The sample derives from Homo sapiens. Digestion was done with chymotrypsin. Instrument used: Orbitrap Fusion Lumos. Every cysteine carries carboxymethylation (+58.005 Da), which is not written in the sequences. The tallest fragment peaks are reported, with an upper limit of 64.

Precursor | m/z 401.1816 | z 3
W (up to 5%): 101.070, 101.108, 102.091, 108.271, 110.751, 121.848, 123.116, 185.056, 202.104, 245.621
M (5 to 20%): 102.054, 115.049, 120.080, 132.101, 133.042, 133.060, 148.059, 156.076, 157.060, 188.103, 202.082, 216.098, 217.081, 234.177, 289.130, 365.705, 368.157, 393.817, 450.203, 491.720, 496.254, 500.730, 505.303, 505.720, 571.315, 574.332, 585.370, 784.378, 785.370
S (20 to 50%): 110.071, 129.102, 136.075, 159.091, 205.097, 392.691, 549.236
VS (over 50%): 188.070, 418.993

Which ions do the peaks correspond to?
205.097 -> y1 +W | 368.157 -> y2 +Y | 496.254 -> y3 +K | 785.370 -> y5 +CK | 450.203 -> y6 2+ +N | 500.730 -> y7 2+ +T | 202.082 -> b2 +SN | 491.720 -> y7-H2O 2+ | 549.236 -> y8-NH3 2+ | 185.056 -> b2-NH3 | 101.108 -> immonium K | 136.075 -> immonium Y | 159.091 -> immonium W

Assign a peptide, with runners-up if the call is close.
SNTNCKKYW
Estimated confidence: 99%
Also possible: none